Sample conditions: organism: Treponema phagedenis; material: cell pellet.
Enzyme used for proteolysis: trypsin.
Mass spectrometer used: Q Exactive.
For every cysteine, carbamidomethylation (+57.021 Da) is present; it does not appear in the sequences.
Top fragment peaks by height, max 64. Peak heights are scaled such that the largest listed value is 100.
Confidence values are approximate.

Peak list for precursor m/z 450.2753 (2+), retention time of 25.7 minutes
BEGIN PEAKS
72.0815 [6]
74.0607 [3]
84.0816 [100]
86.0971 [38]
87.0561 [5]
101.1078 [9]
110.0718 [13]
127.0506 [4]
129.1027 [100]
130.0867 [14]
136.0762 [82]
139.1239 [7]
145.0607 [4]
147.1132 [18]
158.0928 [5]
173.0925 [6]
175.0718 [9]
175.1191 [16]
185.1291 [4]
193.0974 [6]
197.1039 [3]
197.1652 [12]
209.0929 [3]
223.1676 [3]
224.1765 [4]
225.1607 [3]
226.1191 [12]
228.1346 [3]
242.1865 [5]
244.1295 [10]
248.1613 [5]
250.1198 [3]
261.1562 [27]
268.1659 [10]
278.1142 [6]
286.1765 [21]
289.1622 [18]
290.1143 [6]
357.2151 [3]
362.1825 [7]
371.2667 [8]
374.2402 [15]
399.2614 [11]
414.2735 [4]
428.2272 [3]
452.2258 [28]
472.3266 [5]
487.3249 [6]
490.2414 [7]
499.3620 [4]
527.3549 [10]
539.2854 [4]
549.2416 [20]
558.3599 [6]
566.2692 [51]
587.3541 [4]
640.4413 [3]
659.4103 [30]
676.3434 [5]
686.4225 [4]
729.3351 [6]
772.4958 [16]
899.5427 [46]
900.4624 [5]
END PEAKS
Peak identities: y1 +R = 175.1191, y4 +IIA = 472.3266, y5 +D = 587.3541, y6 +V = 686.4225, b4 = 428.2272, y1-17 = 158.0928, b2-17 = 197.1039, p = 899.5427, immonium V = 72.0815, immonium L/I = 86.0971
First choice: GRVDIIAR (very likely)
Chemical formula: C38H70N14O11; Calculated mass: 898.5348 Da; Bond coverage: 4 of 7; Neutral mass: 898.536 Da; Order taken from the database: G1-R2, I5-A7
Probably mixed in: KLTAIINK (2+, m/z 450.80): y1 = 147.1132, b2 = 242.1865, y2 = 261.1562, y3 = 374.2402, b4 = 414.2735, y4 = 487.3249, b5 = 527.3549, y5 = 558.3599, b6 = 640.4413, y6 = 659.4103, y7 = 772.4958